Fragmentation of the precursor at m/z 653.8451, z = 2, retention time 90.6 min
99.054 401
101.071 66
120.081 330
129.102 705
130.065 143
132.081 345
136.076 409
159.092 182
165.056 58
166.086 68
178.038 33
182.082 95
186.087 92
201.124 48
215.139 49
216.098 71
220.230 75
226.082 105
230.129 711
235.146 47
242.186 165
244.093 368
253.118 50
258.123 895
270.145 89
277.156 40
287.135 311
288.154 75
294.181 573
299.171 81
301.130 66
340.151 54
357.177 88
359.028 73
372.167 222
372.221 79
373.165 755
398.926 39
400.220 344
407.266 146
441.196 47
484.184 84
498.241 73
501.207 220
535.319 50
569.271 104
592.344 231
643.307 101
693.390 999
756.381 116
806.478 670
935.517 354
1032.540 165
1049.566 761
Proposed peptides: {"AWNEITGQIKF": "99%"}
Mods: none; Cleavages seen: 9 of 10; Protein: Ufm1-specific protease 2 (UFSP2, Q9NUQ7); Species: Homo sapiens; Order not shown by the fragments: A1-W2
Marked peaks: 101.071 [Q immonium] | 120.081 [F immonium] | 159.092 [W immonium] | 166.086 [y1] | 186.087 [internal GQ] | 215.139 [internal IT] | 216.098 [internal NE-CO] | 226.082 [internal NE-H2O] | 230.129 [a2] | 242.186 [internal IK] | 244.093 [internal NE] | 258.123 [b2] | 277.156 [y2-NH3] | 287.135 [internal TGQ] | 294.181 [y2] | 299.171 [internal GQI] | 301.130 [internal WN] | 357.177 [internal NEI] | 372.167 [b3] | 400.220 [internal ITGQ] | 407.266 [y3] | 484.184 [b4-NH3] | 501.207 [b4] | 535.319 [y4] | 592.344 [y5] | 693.390 [y6] | 806.478 [y7] | 935.517 [y8] | 1032.540 [y9-NH3] | 1049.566 [y9]

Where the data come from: The analysed material came from Homo sapiens. Sample conditions: extract: MHC class I immunoprecipitated peptides. These peptides were analyzed without prior protease digestion. Instrument: orbitrap.